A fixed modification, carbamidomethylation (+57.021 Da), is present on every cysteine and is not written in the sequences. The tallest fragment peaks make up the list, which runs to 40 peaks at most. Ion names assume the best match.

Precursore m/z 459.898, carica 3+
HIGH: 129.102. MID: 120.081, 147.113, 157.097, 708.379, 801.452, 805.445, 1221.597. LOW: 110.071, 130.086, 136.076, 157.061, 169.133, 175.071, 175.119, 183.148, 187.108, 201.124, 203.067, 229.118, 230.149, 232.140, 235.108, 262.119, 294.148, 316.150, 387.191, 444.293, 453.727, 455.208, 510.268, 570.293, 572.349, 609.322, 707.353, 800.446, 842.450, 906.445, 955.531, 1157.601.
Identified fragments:
ion	m/z
a2	129.102
b2	157.097
y10	1221.597
y1	147.113
internal-SD	203.067
internal-SDL	316.150
y7-CH4SO	842.450
internal-DL-CO	201.124
y8-CH4SO	955.531
y8++	510.268
imm. Y	136.076
y2	294.148
y1-NH3	130.086
internal-VS	187.108
internal-DL	229.118
y7	906.445
y4	570.293
y5	707.353
imm. H	110.071
y2-CH4SO	230.149
internal-SD-CO	175.071
y7++	453.727
Candidate peptides:
1. GVSDLAQHYLM(+15.99)K (confidence 0.99)
PTMs: oxidation on M11
Elemental formula: C60H96N16O19S
Theoretical neutral mass: 1376.6758 Da
Share of listed intensity explained: 62%
From protein: T-complex protein 1 subunit gamma (SMACR_02519, A0A8S8ZL63)
Residues: 295-306
Organism: Sordaria macrospora
Observed mass: 1376.672 Da
Residues the ladder does not order: G1-V2, S3-D4, A6-Q7, Y9-L10

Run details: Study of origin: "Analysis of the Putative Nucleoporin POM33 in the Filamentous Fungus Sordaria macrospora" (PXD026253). Derived from Sordaria macrospora. Sample conditions: material: mycelium; medium: biomalt maize medium (BMM), liquid; time: 3 days growth; extract: anti-TagRFP-T pulldown, in-gel tryptic digest. Digestion protease: trypsin. MS/MS acquired on Q Exactive HF. Fragments with a clear isotope pattern were recalculated as singly charged ions.